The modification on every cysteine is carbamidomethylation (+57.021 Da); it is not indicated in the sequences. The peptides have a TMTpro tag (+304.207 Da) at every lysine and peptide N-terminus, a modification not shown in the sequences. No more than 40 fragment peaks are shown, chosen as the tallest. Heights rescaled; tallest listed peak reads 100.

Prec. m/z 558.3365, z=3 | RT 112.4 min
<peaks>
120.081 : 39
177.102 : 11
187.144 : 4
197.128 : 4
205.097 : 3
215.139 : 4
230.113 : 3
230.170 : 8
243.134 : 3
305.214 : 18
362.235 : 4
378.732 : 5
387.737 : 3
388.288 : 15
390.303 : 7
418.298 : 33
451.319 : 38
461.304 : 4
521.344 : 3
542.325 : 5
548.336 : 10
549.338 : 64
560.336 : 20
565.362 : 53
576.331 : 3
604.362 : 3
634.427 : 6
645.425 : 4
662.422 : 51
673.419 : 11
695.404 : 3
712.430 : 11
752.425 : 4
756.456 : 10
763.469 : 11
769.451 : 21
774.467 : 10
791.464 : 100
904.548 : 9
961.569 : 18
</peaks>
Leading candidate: LMLELGFNK
Conf.: 99%
Modifications: only the fixed ones; Chemical formula: C65[13C]14H131N13[15N]4O19S; Precursor mass error: -0.1 ppm; Bonds covered: 8 of 8; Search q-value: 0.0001; Taxon: Mus musculus; Measured neutral mass: 1671.988 Da; Residues the ladder does not order: none
Peak annotations: 120.081 F immonium, 177.102 internal GF-CO, 205.097 internal GF, 215.139 internal LE-CO, 243.134 internal LE, 305.214 intact tag, 390.303 a1, 418.298 b1, 451.319 y1, 521.344 a2, 548.336 y2-NH3, 549.338 b2, 565.362 y2, 634.427 a3, 662.422 b3, 695.404 y3-NH3, 712.430 y3, 752.425 y4-NH3, 763.469 a4, 769.451 y4, 791.464 b4, 904.548 b5, 961.569 b6

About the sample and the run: The sample was prepared from Mus musculus. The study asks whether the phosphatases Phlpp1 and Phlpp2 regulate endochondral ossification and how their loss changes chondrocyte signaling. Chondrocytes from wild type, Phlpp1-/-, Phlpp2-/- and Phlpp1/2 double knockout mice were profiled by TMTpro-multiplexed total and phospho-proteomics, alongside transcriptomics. Sample conditions: material: chondrocytes; extract: total protein (unenriched); fraction: 10. Digestion enzyme: trypsin. These spectra were measured on Orbitrap Fusion Lumos.